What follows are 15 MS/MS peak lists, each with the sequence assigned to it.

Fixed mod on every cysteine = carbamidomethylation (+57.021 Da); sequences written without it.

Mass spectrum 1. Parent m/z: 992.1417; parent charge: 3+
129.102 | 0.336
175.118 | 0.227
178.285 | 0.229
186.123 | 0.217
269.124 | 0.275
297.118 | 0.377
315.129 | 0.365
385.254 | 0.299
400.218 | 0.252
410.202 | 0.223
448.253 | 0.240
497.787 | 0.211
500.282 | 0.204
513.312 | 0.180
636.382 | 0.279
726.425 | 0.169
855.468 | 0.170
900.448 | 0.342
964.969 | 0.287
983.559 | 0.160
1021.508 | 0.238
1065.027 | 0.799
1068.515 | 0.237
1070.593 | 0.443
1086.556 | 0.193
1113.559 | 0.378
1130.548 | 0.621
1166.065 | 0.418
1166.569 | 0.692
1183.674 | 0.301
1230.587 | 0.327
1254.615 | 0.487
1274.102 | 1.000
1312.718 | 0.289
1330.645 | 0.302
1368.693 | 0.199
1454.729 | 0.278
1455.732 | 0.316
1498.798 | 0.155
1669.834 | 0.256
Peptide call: EGGALSEAMSLEGDEWELSKENVQPLR
Certainty: 0.99
PTMs: none
Molecular formula: C126H200N34O47S
Peak annotations:
175.12  y1
297.12  b4-H2O
315.13  b4
385.25  y3
410.20  b5-H2O
513.31  y4
726.43  y6
855.47  y7
900.45  y15++
964.97  y16++
983.56  y8
1021.51  y17++
1065.03  y18++
1070.59  y9
1130.55  y19++
1166.07  y20++
1166.57  y20++ isotope
1183.67  y10
1230.59  y21++
1274.10  y22++
1312.72  y11
1330.65  y23++
1498.80  y12

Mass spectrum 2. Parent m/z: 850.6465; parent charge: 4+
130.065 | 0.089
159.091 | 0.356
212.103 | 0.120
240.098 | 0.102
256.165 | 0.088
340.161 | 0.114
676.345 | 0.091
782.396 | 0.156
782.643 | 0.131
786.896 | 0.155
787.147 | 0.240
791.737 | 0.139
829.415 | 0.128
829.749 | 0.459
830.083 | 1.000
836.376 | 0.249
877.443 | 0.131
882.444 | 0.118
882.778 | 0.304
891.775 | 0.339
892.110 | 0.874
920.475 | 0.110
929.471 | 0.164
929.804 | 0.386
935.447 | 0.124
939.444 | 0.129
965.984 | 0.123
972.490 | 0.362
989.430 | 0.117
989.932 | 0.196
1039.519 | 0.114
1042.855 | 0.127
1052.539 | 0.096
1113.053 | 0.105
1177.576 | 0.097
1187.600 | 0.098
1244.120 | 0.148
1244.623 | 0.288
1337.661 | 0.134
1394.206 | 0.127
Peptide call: NVETHTGSLIEQLTTEKYECMVCCELVR
Certainty: 0.90
PTMs: only the fixed ones
Molecular formula: C141H231N39O50S4
Peak annotations:
676.35  y5
836.38  y6
877.44  b16++
935.45  y7
939.44  b9
989.43  y15++
989.93  y15++ isotope
1052.54  b10

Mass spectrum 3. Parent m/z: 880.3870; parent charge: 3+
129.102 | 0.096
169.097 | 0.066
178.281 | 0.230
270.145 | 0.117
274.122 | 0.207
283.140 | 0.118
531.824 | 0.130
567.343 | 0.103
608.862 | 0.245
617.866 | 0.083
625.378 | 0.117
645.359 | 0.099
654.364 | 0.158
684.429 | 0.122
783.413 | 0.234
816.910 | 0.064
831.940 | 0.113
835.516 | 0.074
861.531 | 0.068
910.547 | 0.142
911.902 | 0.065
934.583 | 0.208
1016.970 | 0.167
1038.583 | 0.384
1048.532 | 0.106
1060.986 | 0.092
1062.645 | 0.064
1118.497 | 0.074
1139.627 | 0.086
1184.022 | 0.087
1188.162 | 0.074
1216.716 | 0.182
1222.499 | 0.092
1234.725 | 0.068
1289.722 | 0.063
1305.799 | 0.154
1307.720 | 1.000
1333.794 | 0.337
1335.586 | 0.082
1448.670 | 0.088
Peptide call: ICMDSPIDCVLLECGHMVTCTK
Certainty: 0.90
PTMs: only the fixed ones
Molecular formula: C107H179N29O36S6
Peak annotations:
129.10  y1-H2O
274.12  b2
911.90  y15++
1016.97  y17++
1222.50  y10
1335.59  y11
1448.67  y12

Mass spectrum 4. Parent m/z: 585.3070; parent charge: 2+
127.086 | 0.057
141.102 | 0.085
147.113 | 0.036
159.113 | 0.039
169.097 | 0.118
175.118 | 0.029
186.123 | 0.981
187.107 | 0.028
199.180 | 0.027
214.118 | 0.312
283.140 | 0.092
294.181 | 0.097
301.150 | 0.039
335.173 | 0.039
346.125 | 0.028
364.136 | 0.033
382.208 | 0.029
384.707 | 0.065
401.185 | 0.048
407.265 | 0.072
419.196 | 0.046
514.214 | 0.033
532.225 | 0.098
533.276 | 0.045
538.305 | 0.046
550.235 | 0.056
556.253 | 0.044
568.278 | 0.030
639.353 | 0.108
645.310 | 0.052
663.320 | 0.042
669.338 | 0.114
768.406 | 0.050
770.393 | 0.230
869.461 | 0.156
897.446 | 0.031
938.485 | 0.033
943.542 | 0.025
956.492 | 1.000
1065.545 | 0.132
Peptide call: NVSVMTMIFK
Certainty: 0.99
PTMs: none
Molecular formula: C52H88N12O14S2
Peak annotations:
147.11  y1
159.11  VS-CO internal
169.10  VS-H2O internal
186.12  a2
187.11  VS internal
214.12  b2
283.14  b3-H2O
294.18  y2
301.15  b3
346.13  MTM-H2O internal
364.14  MTM internal
382.21  b4-H2O
407.27  y3
419.20  SVMT internal
538.31  y4
639.35  y5
770.39  y6
869.46  y7
938.49  y8-H2O
956.49  y8

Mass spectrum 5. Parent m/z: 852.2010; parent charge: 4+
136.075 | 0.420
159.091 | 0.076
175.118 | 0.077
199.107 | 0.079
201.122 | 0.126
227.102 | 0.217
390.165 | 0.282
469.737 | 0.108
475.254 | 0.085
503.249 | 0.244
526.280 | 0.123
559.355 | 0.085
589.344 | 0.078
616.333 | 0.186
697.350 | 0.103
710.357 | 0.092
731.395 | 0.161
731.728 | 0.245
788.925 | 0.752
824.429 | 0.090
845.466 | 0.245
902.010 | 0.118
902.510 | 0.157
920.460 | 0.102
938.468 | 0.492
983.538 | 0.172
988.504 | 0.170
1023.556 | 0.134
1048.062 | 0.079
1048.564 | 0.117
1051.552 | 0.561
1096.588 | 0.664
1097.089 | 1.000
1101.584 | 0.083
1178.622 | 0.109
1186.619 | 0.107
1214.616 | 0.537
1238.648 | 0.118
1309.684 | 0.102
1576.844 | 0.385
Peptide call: EVPRNDINIYPEYILPGIAHLAQDDATIVR
Certainty: 0.99
PTMs: none
Molecular formula: C153H241N41O47
Peak annotations:
136.08  immonium Y
175.12  y1
199.11  PE-CO internal
201.12  a2
227.10  PE internal
390.17  YPE internal
469.74  b8++
503.25  IYPE internal
526.28  b9++
559.36  y5
589.34  PGIAHL internal
616.33  PEYIL internal
710.36  PRNDIN internal
731.40  y20+++
731.73  y20+++ isotope
788.93  y15++
824.43  b7
845.47  y16++
902.01  y17++
902.51  y17++ isotope
920.46  b8-H2O
938.47  b8
983.54  y18++
988.50  y9
1023.56  a9
1048.06  y19++
1048.56  y19++ isotope
1051.55  b9
1096.59  y20++
1097.09  y20++ isotope
1101.58  y10
1186.62  a10
1214.62  b10
1238.65  y11
1309.68  y12
1576.84  y15

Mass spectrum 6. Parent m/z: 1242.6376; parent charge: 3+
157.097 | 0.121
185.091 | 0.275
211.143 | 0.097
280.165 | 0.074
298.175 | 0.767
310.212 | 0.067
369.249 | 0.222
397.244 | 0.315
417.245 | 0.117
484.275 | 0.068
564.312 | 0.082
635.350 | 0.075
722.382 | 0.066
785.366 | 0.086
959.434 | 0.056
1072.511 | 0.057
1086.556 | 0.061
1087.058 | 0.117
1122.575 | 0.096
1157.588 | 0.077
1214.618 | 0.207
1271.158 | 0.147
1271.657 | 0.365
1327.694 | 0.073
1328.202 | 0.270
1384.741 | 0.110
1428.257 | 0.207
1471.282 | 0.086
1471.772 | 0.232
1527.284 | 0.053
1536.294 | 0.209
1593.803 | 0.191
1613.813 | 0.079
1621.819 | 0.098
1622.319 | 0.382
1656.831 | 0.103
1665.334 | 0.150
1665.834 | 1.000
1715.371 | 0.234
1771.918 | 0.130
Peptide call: SPLVSGDESSLLLNAASTVARPVFTEYQASAFGNVK
Certainty: 0.90
PTMs: none
Molecular formula: C165H261N43O55
Peak annotations:
157.10  a2
185.09  b2
211.14  PL internal
280.17  b3-H2O
298.18  b3
310.21  PLV internal
369.25  a4
397.24  b4
417.25  y4
484.28  b5
564.31  y5
635.35  y6
722.38  y7
785.37  b8
959.43  b10
1072.51  b11
1086.56  y20++
1087.06  y20++ isotope
1157.59  y22++
1214.62  y23++
1271.16  y24++
1271.66  y24++ isotope
1327.69  y25++
1471.28  y28++
1471.77  y28++ isotope
1527.28  y29-NH3++
1621.82  y31++
1656.83  y32-NH3++
1665.33  y32++

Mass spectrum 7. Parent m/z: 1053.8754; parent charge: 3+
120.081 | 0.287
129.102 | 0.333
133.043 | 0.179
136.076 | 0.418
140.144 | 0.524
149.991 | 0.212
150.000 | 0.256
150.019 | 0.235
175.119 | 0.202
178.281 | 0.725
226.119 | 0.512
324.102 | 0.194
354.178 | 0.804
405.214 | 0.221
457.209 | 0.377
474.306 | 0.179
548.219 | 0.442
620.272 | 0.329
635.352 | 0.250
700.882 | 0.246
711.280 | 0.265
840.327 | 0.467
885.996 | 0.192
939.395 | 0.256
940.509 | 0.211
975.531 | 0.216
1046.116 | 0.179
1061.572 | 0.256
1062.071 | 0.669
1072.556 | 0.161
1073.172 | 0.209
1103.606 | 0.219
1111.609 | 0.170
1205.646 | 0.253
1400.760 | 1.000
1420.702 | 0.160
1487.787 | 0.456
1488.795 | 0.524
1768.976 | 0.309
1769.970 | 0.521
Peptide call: (pyro)-QLYCYEVVPQQPALSPVTQCVLESVLR
Certainty: 0.90
PTMs: cyclisation to pyroglutamate on the N-terminus
Molecular formula: C141H223N35O43S2
Peak annotations:
133.04  immonium C(cam)
136.08  immonium Y
175.12  y1
354.18  PQQ internal
474.31  y4
548.22  b4
635.35  PQQPAL internal
700.88  y12++
711.28  b5
840.33  b6
939.40  b7
940.51  y17-NH3++
975.53  y8
1061.57  y19++
1400.76  y12
1487.79  y13
1488.80  y13 isotope
1768.98  y16
1769.97  y16 isotope

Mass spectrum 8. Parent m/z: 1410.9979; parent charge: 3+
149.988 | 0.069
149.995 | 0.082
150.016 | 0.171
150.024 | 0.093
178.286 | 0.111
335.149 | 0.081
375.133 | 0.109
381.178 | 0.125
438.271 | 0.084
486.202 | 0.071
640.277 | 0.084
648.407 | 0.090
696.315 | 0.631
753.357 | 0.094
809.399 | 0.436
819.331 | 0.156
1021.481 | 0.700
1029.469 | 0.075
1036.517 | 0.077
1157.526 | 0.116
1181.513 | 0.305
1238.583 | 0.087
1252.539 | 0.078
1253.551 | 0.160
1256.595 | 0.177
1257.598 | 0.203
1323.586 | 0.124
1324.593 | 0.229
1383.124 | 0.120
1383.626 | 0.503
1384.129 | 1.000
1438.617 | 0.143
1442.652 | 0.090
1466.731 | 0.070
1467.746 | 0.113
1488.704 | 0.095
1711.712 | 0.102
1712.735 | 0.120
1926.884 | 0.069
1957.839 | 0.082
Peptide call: CDVTQSQPLGAVPLPPADCVLSTLCLDAACPDLPTYCR
Certainty: 0.90
PTMs: only the fixed ones
Molecular formula: C179H288N48O60S5
Peak annotations:
335.15  y2
375.13  b3
381.18  PPAD internal
438.27  PLGAV internal
486.20  CPDL internal
640.28  PPADCV internal
696.32  y5
809.40  y6
819.33  b7
1021.48  y8
1029.47  b9
1157.53  b11
1181.51  y9
1238.58  b12-H2O
1252.54  y10
1256.60  b12
1257.60  b12 isotope
1323.59  y11
1383.12  y24++
1438.62  y12
1466.73  b14
1467.75  b14 isotope
1711.71  y14

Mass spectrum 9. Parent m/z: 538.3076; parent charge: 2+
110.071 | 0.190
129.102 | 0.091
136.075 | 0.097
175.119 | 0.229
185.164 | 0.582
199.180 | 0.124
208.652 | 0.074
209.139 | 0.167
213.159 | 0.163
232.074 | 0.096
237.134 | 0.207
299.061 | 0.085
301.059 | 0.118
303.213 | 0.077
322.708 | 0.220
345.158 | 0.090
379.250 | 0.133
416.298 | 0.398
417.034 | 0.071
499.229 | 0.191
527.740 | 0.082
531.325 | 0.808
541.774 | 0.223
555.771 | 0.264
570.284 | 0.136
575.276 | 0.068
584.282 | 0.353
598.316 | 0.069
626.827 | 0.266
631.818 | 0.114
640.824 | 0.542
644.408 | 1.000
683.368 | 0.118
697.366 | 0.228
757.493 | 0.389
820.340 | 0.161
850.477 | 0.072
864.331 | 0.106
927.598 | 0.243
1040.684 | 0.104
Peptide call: KVTSEDLKR
Certainty: 0.95
PTMs: none
Molecular formula: C45H82N14O16
Peak annotations:
175.12  y1
303.21  y2
416.30  y3
531.33  y4

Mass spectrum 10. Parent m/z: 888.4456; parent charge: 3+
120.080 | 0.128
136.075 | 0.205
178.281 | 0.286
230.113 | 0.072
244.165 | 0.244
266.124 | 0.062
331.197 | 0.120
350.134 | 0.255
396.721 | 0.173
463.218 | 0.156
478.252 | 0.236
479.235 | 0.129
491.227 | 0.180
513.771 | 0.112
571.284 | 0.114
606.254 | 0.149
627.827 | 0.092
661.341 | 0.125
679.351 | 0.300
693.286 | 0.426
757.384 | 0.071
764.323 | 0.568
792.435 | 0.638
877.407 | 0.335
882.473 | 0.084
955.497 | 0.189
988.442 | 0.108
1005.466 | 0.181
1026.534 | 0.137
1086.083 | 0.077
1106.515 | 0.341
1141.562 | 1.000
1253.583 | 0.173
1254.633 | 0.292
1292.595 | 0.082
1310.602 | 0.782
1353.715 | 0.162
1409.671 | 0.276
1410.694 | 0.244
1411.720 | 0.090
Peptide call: HQNVSILYADIVGFTQLASDCSPK
Certainty: 0.99
PTMs: only the fixed ones
Molecular formula: C117H183N31O38S
Peak annotations:
120.08  immonium F
136.08  immonium Y
230.11  TQ internal
244.17  y2
266.12  b2
331.20  y3
350.13  YAD internal
396.72  b7++
463.22  LYAD internal
478.25  b8++
479.24  b4
491.23  y4
513.77  b9++
571.28  b10++
606.25  y5
627.83  b11++
661.34  b6-H2O
679.35  b6
693.29  y6
764.32  y7
792.44  b7
877.41  y8
955.50  b8
988.44  y9-NH3
1005.47  y9
1026.53  b9
1106.52  y10
1141.56  b10
1253.58  y11
1292.60  y12-H2O
1310.60  y12
1353.72  b12
1409.67  y13

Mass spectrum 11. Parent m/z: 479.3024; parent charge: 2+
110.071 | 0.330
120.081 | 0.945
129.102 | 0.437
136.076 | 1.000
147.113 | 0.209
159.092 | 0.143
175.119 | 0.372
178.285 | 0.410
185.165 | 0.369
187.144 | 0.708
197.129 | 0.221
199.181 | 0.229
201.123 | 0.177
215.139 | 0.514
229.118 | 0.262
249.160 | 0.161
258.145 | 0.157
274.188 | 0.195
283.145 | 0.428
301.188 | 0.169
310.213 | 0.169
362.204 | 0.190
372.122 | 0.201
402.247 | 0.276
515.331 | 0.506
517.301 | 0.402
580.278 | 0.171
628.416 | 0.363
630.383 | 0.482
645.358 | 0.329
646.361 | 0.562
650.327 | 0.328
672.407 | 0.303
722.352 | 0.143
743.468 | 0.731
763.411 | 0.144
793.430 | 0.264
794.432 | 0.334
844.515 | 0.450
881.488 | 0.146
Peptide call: LTLILQEK
Certainty: 0.99
PTMs: none
Molecular formula: C44H80N10O13
Peak annotations:
129.10  y1-H2O
147.11  y1
187.14  a2
197.13  b2-H2O
215.14  b2
258.15  y2-H2O
310.21  b3-H2O
517.30  y4
630.38  y5
743.47  y6
844.52  y7

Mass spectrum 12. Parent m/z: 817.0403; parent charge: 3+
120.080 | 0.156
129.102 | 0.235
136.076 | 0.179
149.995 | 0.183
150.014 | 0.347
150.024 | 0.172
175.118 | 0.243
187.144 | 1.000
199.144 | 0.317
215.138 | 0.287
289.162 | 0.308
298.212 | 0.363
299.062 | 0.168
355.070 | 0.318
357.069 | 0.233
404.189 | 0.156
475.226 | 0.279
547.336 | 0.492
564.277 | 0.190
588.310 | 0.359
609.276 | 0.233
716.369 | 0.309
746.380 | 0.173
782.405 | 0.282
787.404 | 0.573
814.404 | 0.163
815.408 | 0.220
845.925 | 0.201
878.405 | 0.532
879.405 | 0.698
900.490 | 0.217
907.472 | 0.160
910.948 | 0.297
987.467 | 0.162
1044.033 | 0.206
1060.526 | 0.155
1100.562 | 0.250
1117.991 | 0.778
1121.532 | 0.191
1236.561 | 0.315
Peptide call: TLPCLHTYCQDCLAQLADGGR
Certainty: 0.99
PTMs: only the fixed ones
Molecular formula: C101H161N31O34S3
Peak annotations:
136.08  immonium Y
175.12  y1
187.14  a2
215.14  b2
289.16  y3
404.19  y4
475.23  y5
588.31  y6
716.37  y7
787.40  y8
900.49  y9
1060.53  y10
1117.99  y19++

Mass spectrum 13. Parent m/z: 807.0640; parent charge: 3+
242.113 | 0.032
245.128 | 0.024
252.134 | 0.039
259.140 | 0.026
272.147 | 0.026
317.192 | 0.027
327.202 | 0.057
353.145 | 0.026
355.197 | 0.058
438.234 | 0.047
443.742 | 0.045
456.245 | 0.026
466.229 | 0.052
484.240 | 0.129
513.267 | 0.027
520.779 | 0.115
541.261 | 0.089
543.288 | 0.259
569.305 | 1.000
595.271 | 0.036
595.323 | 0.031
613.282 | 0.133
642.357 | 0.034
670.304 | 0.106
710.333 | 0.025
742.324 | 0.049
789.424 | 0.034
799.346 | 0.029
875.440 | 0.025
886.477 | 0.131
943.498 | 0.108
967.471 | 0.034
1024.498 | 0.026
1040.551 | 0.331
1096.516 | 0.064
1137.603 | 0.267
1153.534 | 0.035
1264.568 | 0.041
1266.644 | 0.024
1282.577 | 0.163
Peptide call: GEPSGIEPSGLEEPPGPFVPEAAR
Certainty: 0.90
Runners-up: GEPSIGEPSGLEEPPGPFVPEAAR, 0.05
Two adjacent residues could be the other way round.
PTMs: none
Molecular formula: C107H163N27O37
Peak annotations, taking the likeliest candidate:
242.11  PSG internal
245.13  PF internal
252.13  PPG internal
272.15  y5++
317.19  y3
353.15  b4-H2O
355.20  PSGI internal
443.74  y8++
484.24  PSGIE internal
513.27  a6
520.78  y10++
541.26  b6
543.29  y5
569.31  y11++
595.32  PPGPFV internal
613.28  PSGLEE internal
642.36  y6
670.30  b7
789.42  y7
875.44  y17++
886.48  y8
943.50  y9
1024.50  b11
1040.55  y10
1137.60  y11
1153.53  b12
1264.57  b13-H2O
1266.64  y12
1282.58  b13

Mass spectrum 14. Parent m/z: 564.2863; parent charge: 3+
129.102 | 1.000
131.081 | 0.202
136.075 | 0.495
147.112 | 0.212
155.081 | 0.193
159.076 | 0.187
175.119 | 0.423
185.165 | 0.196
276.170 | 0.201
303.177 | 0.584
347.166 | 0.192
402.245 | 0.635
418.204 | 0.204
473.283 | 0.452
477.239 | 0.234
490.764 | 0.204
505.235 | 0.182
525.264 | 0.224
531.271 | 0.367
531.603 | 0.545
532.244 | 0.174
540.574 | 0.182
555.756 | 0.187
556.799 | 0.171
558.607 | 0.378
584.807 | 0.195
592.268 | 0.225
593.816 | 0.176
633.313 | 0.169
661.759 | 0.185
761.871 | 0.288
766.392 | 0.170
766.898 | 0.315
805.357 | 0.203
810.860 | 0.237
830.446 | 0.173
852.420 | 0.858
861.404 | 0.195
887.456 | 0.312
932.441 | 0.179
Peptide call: KAVESLMAANEEKDR
Certainty: 0.90
PTMs: none
Molecular formula: C69H119N21O26S
Peak annotations:
175.12  y1
532.24  y9++
558.61  precursor-NH3+++
830.45  b8
861.40  y7
932.44  y8

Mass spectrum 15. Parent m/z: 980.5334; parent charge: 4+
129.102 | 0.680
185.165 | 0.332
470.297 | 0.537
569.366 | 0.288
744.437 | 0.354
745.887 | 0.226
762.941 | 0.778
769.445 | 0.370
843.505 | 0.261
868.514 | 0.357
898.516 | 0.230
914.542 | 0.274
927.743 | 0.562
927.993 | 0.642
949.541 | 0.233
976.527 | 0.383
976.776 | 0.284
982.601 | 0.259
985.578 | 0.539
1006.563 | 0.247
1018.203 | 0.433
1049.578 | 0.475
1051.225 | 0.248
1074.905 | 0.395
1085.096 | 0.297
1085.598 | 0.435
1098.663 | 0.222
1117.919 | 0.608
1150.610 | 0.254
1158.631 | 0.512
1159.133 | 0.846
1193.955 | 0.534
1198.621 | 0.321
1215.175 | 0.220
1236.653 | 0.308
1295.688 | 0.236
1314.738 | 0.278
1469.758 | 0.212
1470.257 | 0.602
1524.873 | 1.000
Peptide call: VLKEVEAVIPDHCIFASNTSALPISEIAAVSKRPEK
Certainty: 0.90
PTMs: only the fixed ones
Molecular formula: C174H288N46O54S
Peak annotations:
129.10  y1-H2O
185.17  a2
470.30  b4
569.37  b5
744.44  y6
745.89  b13++
762.94  y14++
769.45  b7
843.51  y7
868.51  b8
898.52  y17++
914.54  y8
985.58  y9
1049.58  y20++
1085.10  y21++
1085.60  y21++ isotope
1098.66  y10
1150.61  y32+++
1158.63  y22++
1159.13  y22++ isotope
1215.18  y23++
1314.74  y12
1469.76  y27++
1470.26  y27++ isotope
1524.87  y14

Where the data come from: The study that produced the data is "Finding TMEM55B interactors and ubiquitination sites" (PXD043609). Sample from Homo sapiens. The study asks how the lysosomal protein TMEM55B coordinates cellular responses to oxidative stress. GFP-tagged TMEM55B (wild type or the PPXY-motif mutant P66A) was immunoprecipitated from U2OS cells treated with or without sodium arsenite, and the interactors and ubiquitination sites of TMEM55B were identified by mass spectrometry. The sample: strain: U2OS; material: cells; genotype: overexpression of TMEM55B-GFP; extract: GFP immunoprecipitation, gel bands. Digestion protease: trypsin. The fragmentation method was HCD, and the measurements were made on Orbitrap Fusion Lumos.